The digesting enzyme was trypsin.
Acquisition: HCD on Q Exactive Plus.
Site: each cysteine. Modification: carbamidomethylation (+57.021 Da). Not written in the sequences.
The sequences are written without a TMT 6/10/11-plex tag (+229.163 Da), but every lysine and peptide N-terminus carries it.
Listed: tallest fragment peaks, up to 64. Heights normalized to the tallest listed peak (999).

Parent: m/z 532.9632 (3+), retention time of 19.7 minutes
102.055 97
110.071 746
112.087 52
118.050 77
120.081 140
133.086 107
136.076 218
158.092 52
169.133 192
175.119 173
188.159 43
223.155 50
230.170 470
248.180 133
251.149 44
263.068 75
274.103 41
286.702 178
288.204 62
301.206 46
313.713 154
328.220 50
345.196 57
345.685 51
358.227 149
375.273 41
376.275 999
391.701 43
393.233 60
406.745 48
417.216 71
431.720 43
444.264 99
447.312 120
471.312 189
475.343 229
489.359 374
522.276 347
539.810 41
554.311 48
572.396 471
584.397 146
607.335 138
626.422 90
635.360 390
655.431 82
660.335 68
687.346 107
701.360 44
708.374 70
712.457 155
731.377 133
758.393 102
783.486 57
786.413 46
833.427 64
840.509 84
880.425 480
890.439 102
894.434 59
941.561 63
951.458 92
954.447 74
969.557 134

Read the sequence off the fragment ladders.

The precursor ion (m/z 532.9632, charge 3+) has a neutral mass of 1595.868 Da.

In the y series, reading runs from the C-terminus and begins at water plus a proton (19.018):
y1 376.275: +357.257 = K(+229.16)
y2 475.343: +99.068 = V
y3 572.396: +97.053 = P
Whole peptide (MH+) minus the last y ion: 1024.48 = residues left unassigned

b series (read from the N-terminus; start 1.007, a proton):
b1 393.233: +392.226 = Y with the terminal +229.16
b2 522.276: +129.043 = E
b3 635.360: +113.084 = L/I
b(n) 954.447: +319.087 = residues left unassigned

From b 954.447, y 572.396 and the neutral mass: 71.04 = A

Together the steps give YEL(319.087 Da)APVK, with each open stretch written as its mass. L is written for L/I.

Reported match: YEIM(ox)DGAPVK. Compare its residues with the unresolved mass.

319.087 Da is M(ox)DG, whose residues add up to 319.084.
Its calculated mass is 1595.863 Da, and the precursor gives 1595.868.

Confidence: high
Annotated peaks: 102.055 [E immonium]; 136.076 [Y immonium]; 230.170 [whole tag]; 286.702 [y3++]; 376.275 [y1]; 393.233 [b1]; 475.343 [y2]; 522.276 [b2]; 572.396 [y3]; 635.360 [b3]; 833.427 [b5-CH4SO]; 890.439 [b6-CH4SO]; 954.447 [b6]